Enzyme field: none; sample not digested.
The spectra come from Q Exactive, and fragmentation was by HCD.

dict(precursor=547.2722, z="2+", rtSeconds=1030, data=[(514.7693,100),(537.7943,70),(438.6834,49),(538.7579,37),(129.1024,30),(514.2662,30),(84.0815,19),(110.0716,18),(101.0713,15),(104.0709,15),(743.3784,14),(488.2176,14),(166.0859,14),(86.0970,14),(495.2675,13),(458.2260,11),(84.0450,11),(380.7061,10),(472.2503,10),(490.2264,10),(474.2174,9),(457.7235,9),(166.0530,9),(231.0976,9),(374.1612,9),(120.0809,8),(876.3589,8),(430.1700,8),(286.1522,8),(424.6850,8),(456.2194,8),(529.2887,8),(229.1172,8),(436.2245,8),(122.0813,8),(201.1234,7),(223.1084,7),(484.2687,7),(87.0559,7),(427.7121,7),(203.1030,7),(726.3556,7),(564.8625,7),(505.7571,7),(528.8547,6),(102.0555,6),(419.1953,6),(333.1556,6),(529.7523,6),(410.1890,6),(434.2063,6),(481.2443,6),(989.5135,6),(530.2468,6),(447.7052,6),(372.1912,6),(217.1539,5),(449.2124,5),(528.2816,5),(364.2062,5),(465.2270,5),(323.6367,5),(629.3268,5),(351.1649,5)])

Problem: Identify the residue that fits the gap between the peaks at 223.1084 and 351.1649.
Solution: Peak-to-peak difference 128.0565; matches glutamine (Q), residue mass 128.0586.

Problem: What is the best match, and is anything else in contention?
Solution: REKNTNQGF (prob. 99%)

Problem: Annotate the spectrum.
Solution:
precursor-NH3^2+: 538.7579
imm. K-NH3: 84.0815
imm. Q: 101.0713
b6: 743.3784
y1: 166.0859
imm. E-H2O: 84.0450
imm. F: 120.0809
b2: 286.1522
b8-NH3^2+: 456.2194
b7^2+: 436.2245
y2: 223.1084
imm. N: 87.0559
b7-NH3^2+: 427.7121
b6-NH3: 726.3556
imm. E: 102.0555
y3-H2O: 333.1556
b6^2+: 372.1912
b4: 528.2816
b5: 629.3268
y3: 351.1649

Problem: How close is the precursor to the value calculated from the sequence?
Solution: Using the theoretical m/z of 547.2729, one obtains an error of -1.3 ppm.